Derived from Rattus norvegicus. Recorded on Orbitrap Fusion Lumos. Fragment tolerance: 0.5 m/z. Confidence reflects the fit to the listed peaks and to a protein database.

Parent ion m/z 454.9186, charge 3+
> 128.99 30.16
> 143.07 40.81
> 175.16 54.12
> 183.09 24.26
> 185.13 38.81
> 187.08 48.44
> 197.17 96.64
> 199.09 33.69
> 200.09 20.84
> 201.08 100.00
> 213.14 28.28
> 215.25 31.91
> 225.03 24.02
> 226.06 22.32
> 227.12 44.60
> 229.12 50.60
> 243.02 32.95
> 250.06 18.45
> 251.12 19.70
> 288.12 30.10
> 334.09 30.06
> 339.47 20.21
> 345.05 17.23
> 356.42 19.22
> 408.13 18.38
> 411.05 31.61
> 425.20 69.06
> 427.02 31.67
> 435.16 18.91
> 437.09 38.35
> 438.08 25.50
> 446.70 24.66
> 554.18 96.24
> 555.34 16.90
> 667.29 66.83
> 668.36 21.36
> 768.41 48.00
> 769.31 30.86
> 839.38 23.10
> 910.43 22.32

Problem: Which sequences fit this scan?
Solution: (-18.01)-EIDIAATLEHLR, probability 99%

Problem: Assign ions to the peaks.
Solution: 197.17 (a2), 554.18 (y4), 425.20 (y3), 667.29 (y5), 175.16 (y1), 768.41 (y6), 769.31 (y6 isotope), 288.12 (y2), 334.09 (y5 2+), 213.14 (y3 2+), 446.70 (y8-H2O 2+), 225.03 (b2), 839.38 (y7), 910.43 (y8), 668.36 (y5 isotope), 435.16 (b4-H2O), 408.13 (y3-NH3), 555.34 (y4 isotope)

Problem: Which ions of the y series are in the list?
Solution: y1, y2, y3, y4, y5, y6, y7 and y8.

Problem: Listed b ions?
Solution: b2.